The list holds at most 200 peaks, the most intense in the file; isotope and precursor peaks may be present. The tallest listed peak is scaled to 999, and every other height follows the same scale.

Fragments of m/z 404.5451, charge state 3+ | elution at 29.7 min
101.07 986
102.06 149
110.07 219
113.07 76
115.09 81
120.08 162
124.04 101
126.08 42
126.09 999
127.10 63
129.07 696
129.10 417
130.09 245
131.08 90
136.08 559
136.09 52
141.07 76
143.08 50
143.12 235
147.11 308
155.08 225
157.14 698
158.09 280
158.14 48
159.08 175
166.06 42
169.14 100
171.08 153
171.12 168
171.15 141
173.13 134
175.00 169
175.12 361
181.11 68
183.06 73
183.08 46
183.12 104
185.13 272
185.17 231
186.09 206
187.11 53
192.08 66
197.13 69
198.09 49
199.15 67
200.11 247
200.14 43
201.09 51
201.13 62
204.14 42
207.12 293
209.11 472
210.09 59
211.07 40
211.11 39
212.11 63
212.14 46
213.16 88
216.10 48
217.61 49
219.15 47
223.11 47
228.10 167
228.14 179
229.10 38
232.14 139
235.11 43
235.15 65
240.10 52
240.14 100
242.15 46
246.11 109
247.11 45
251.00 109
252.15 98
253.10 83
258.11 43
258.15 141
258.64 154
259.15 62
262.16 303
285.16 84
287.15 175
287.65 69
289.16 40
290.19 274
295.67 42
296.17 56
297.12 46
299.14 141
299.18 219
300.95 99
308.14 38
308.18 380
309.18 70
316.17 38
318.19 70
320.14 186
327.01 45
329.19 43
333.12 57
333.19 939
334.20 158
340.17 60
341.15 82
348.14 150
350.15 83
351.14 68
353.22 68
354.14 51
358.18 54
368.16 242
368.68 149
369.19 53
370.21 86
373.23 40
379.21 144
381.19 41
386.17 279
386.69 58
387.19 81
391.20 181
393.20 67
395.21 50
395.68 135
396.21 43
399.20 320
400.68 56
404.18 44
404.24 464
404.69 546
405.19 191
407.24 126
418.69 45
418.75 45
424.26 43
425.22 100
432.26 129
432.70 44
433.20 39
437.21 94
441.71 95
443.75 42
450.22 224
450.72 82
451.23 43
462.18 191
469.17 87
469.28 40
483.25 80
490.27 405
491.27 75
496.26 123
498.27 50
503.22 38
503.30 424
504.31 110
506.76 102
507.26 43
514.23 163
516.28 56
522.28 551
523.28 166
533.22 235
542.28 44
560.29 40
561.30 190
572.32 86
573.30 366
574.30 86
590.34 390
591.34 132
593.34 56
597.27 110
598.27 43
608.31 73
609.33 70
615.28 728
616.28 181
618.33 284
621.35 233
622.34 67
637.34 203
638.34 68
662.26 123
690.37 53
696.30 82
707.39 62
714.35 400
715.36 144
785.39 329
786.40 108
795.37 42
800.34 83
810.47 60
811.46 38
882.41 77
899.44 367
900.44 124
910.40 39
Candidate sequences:
1. GAALNAVTDHDK 99%
Modifications: none; Molecular formula: C50H82N16O19; Calculated mass: 1210.5942 Da; Error: +15.9 ppm; Backbone bonds with an ion: 9 of 11; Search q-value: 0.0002; Stretches of unproven order: G1-A2, H10-D11
Matched peaks:
a2	101.07
imm(H)	110.07
b2	129.07
y1-18	129.10
y1-17	130.09
y1	147.11
b3	200.11
int NAV	285.16
y5-18(2+)	299.14
int ALN	299.18
y5(2+)	308.14
int TDH	354.14
int AALN	370.21
y3-18	381.19
y7(2+)	393.20
y3	399.20
y8-17(2+)	441.71
y8(2+)	450.22
y8(2+) isotope	450.72
int TDHD	469.17
y9(2+)	506.76
y9(2+) isotope	507.26
y4	514.23
y10(2+)	542.28
y5-18	597.27
y5-18 isotope	598.27
y5	615.28
y5 isotope	616.28
y6	714.35
y6 isotope	715.36
y7	785.39
y7 isotope	786.40
y8-17	882.41
y8	899.44
y8 isotope	900.44

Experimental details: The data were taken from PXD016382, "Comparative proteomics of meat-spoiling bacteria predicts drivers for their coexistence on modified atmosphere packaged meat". Experimental condition: material: bacterial cells; medium: meat simulation medium; time: exponential growth phase. The protein sample was treated with trypsin for digestion. The instrument in this experiment was Q Exactive HF-X; ions were fragmented by HCD.